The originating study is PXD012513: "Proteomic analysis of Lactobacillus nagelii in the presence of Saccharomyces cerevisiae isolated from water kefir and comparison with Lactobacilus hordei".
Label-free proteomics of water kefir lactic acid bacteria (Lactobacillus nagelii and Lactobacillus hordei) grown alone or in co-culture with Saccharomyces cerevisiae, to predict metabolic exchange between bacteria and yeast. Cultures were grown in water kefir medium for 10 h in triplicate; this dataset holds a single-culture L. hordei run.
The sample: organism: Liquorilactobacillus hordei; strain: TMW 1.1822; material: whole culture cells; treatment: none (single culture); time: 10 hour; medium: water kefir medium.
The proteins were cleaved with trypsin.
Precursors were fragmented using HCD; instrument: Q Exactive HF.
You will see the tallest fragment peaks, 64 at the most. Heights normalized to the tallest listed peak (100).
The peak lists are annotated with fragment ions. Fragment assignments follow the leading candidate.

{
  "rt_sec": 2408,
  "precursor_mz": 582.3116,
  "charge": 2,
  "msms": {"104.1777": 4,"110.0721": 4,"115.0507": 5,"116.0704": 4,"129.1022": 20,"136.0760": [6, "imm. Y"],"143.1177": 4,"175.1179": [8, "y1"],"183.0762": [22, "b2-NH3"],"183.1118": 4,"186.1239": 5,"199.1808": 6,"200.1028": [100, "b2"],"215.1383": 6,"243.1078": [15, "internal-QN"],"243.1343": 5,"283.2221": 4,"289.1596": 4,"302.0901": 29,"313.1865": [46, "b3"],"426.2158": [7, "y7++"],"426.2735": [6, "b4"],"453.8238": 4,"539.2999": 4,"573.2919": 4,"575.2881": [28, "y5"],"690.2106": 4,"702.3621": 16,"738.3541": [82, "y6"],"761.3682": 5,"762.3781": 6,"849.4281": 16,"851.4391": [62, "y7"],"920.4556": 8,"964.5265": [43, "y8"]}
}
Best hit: AQIIYGQNTR, 99%
PTMs: none
Chemical formula: C50H82N16O16
Mass error: -0.7 ppm
Bond coverage: 5 of 9
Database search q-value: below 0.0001
Observed mass: 1162.609 Da
Stretches of unproven order: A1-Q2, G6-T9